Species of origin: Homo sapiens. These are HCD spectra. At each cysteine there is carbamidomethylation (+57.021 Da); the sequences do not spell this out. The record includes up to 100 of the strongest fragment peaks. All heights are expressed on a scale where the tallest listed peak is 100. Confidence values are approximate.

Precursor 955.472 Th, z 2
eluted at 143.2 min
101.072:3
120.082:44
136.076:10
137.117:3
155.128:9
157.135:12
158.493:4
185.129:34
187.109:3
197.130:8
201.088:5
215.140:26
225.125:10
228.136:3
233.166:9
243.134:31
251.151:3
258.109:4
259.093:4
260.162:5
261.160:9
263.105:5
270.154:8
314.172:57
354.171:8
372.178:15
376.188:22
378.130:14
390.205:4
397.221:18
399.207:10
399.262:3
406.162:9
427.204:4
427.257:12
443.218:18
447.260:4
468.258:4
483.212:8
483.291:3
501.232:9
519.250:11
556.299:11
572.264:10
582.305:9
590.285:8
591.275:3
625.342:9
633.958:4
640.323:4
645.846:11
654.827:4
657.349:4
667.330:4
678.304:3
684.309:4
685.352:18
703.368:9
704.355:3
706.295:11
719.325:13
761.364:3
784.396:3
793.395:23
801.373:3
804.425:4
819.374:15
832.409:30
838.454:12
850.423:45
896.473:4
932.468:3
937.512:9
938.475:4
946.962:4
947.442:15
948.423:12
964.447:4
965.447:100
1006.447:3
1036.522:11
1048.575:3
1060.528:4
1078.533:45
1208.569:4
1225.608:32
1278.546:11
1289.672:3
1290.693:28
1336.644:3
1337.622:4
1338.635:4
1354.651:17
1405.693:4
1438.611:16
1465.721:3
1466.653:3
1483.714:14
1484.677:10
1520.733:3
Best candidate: LAELEEFIN(deam)GPNNAHIQ
Estimated probability: 0.99
Mods: deamidation on N9 | Explained intensity: 62% | Bond coverage: 13 of 16 | From protein: Clathrin heavy chain 1 (CLTC, Q00610) | Protein positions: 1183-1199 | Observed mass: 1908.929 Da | Stretches of unproven order: L1-A2, P11-N12, I16-Q17
Peak labels:
y2	260.162
y3	397.221
y4	468.258
y5	582.305
y7	793.395
y8	850.423
y9	965.447
y10	1078.533
y11	1225.608
y12	1354.651
b2	185.129
b3	314.172
b4	427.257
b5	556.299
b6	685.352
b7	832.409
b9	1060.528
y2-NH3	243.134
y9-NH3	948.423
y11-NH3	1208.569
y12-H2O	1336.644
y12-NH3	1337.622
y13-NH3	1466.653
b6-H2O	667.330
a2	157.135
a4	399.262
a6	657.349
precursor-NH3^2+	946.962
int. AE	201.088
int. FI-CO	233.166
int. HI	251.151
int. EE	259.093
int. FI	261.160
int. ELE	372.178
int. FIN(deam)	376.188
int. EFI	390.205
int. EEF	406.162
int. AELE	443.218
int. LEEF	519.250
imm(Q)	101.072
imm(F)	120.082
y12-NH3 13C	1338.635